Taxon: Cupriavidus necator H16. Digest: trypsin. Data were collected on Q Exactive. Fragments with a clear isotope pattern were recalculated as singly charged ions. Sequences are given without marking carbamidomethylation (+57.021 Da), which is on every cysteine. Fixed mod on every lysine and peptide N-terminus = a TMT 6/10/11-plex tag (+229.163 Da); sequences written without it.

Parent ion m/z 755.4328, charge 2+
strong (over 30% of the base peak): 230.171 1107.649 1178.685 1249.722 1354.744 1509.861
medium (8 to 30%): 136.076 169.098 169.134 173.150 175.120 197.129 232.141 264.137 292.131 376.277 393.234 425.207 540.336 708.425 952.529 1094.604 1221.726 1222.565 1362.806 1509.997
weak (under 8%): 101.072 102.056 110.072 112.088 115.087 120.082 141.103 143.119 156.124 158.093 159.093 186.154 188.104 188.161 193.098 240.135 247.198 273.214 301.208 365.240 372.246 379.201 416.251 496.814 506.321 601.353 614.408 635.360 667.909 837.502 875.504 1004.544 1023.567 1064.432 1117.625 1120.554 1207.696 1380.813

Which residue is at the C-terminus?
E (glutamate).

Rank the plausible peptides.
YIEKDAALE
Estimated probability: 99%

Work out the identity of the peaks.
mz,ion
102.056,Imm-E
136.076,Imm-Y
230.171,whole tag
365.240,a1
393.234,b1
496.814,b4++
506.321,b2
635.360,b3
875.504,y6
1004.544,y7
1107.649,b5
1117.625,y8
1178.685,b6
1221.726,a7
1249.722,b7
1362.806,b8
1509.861,p

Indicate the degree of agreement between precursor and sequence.
The error is +1.2 ppm, given a calculated m/z of 755.4319.